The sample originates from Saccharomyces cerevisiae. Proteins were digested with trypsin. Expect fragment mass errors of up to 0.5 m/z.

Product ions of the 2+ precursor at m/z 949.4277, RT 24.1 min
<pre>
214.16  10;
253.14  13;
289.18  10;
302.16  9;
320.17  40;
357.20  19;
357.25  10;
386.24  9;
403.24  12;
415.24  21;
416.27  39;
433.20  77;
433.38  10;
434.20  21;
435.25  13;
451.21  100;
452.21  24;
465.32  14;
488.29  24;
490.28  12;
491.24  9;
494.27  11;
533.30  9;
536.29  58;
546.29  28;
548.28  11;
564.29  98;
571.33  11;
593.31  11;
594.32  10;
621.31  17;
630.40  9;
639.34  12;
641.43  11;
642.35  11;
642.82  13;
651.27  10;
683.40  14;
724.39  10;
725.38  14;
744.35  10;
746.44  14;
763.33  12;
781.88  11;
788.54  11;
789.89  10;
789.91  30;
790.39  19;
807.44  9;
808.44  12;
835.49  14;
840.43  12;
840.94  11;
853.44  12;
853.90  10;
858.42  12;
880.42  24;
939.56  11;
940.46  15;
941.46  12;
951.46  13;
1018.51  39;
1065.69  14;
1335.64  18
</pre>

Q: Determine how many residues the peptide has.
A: The peptide is 17 residues long.

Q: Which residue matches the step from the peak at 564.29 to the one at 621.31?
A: That is a gap of 57.02, so it matches glycine (G) (residue mass 57.02).

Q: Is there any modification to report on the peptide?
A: Yes, it is modified: carbamidomethylation on C7.

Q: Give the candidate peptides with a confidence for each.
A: {"SMTMIGC(cam)VGDTDTIHLF": "99%"}

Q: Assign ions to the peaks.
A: 416.27 is y3, 630.40 is y5, 1018.51 is y9, 639.34 is y11++, 724.39 is y13++, 789.91 is y14++, 840.43 is y15++, 320.17 is b3, 451.21 is b4, 564.29 is b5, 621.31 is b6, 880.42 is b8, 302.16 is b3-H2O, 433.20 is b4-H2O, 546.29 is b5-H2O, 763.33 is b7-H2O, 536.29 is a5, 593.31 is a6, 940.46 is precursor-H2O++, 452.21 is b4 13C